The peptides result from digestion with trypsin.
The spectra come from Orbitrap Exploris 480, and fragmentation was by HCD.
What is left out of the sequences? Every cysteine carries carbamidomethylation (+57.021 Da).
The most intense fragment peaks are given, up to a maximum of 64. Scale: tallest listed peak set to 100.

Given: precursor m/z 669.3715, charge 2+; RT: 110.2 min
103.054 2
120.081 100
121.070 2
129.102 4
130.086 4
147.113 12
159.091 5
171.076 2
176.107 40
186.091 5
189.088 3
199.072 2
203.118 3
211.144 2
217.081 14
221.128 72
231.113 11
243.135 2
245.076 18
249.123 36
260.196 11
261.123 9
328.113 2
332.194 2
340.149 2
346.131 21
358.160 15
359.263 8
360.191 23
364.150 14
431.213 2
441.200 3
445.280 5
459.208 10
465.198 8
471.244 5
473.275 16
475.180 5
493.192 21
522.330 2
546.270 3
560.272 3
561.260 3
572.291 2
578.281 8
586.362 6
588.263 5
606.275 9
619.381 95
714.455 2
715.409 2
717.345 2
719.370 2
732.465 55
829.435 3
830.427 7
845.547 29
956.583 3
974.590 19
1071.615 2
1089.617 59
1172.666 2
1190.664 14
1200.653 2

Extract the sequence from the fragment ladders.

From precursor m/z 669.3715 and charge 2+, the neutral mass comes to 1336.728 Da.

y ions, from the C-terminus, starting at water plus a proton (19.018):
y1 147.113: +128.095 = K
y2 260.196: +113.083 = L/I
y3 359.263: +99.067 = V
y4 522.330: +163.067 = Y
y5 619.381: +97.051 = P
y6 732.465: +113.084 = L/I
y7 845.547: +113.082 = L/I
y8 974.590: +129.043 = E
y9 1089.617: +115.027 = D
y10 1190.664: +101.047 = T
The whole peptide (MH+) lies 147.07 above the last y ion, matching F

Reading the b ions from the N-terminus, with a proton (1.007) as the start:
b2 249.123: +248.116 = a mass that would fit F + T
b3 364.150: +115.027 = D
b4 493.192: +129.042 = E
b5 606.275: +113.083 = L/I

The peptide FTDEIIPYVIK is the match, with a theoretical mass of 1336.728 Da. Telling L from I takes more than these masses.

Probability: 99%
Assigned peaks: F immonium = 120.08; y(1)-H2O = 129.10; y(1)-NH3 = 130.09; y(1) = 147.11; internal-TD-CO = 189.09; internal-TD-H2O = 199.07; internal-IP = 211.14; internal-TD = 217.08; a(2) = 221.13; b(2)-H2O = 231.11; internal-EI = 243.14; internal-DE = 245.08; b(2) = 249.12; y(2) = 260.20; internal-PY = 261.12; internal-DEI-H2O = 340.15; internal-DEI = 358.16; y(3) = 359.26; internal-PYV = 360.19; b(3) = 364.15; internal-TDEI = 459.21; a(4) = 465.20; internal-DEII = 471.24; internal-IPYV = 473.28; b(4)-H2O = 475.18; b(4) = 493.19; y(4) = 522.33; a(5) = 578.28; b(5)-H2O = 588.26; b(5) = 606.28; y(5) = 619.38; y(6) = 732.47; y(7) = 845.55; y(8)-H2O = 956.58; y(8) = 974.59; y(9)-H2O = 1071.62; y(9) = 1089.62; y(10) = 1190.66